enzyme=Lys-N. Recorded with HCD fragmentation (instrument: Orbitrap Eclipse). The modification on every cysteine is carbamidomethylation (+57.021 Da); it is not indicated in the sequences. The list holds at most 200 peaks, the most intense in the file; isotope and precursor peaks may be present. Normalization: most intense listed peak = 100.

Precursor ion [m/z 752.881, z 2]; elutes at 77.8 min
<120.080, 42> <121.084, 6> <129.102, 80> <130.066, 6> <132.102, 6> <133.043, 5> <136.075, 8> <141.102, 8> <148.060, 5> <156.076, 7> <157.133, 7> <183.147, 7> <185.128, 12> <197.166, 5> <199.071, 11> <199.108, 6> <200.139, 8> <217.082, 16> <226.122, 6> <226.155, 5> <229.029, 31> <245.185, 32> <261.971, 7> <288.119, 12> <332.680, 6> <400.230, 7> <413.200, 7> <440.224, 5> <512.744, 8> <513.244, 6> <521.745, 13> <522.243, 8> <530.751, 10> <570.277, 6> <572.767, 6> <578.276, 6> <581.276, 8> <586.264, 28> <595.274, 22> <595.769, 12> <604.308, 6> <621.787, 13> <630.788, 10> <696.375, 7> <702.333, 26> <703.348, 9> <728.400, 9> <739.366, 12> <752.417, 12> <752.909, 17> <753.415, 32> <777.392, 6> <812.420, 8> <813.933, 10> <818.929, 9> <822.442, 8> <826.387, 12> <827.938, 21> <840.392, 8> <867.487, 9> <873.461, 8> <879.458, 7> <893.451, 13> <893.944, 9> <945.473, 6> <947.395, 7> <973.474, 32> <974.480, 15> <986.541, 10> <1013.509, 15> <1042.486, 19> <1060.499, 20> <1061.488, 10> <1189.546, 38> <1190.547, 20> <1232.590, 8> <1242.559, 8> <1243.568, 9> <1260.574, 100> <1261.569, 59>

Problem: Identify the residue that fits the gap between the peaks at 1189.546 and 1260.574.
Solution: The gap equals 71.028 and corresponds to alanine (A), which has a residue mass of 71.037.

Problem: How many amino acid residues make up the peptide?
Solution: Peptide length = 14 residues.

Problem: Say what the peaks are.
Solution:
imm(F): 120.080
imm(F)+i: 121.084
y1: 132.102
internal AL-CO: 157.133
internal AL: 185.128
internal SE-H2O: 199.071
internal SE: 217.082
b2: 226.155
y2: 245.185
internal SEA: 288.119
b10-H2O²⁺: 521.745
b10-H2O²⁺+i: 522.243
b10²⁺: 530.751
b11-H2O²⁺: 586.264
b11²⁺: 595.274
b12-H2O²⁺: 621.787
b12²⁺: 630.788
b7: 739.366
b8: 826.387
a9: 945.473
b9: 973.474
b9+i: 974.480
b10-H2O: 1042.486
b10: 1060.499
b11: 1189.546
b11+i: 1190.547
b12-H2O: 1242.559
b12-NH3: 1243.568
b12: 1260.574
b12+i: 1261.569

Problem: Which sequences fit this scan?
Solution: KPAPDETSFSEALL, probability 99%

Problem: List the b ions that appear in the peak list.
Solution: b2, b7, b8, b9, b10, b11 and b12.

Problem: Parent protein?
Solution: Interleukin enhancer-binding factor 2 (ILF2, Q12905), residues 45 to 58.

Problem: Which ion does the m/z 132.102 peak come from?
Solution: m/z 132.102, ion y1, the last residue (L), charge 1+.

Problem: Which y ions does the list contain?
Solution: y1 and y2.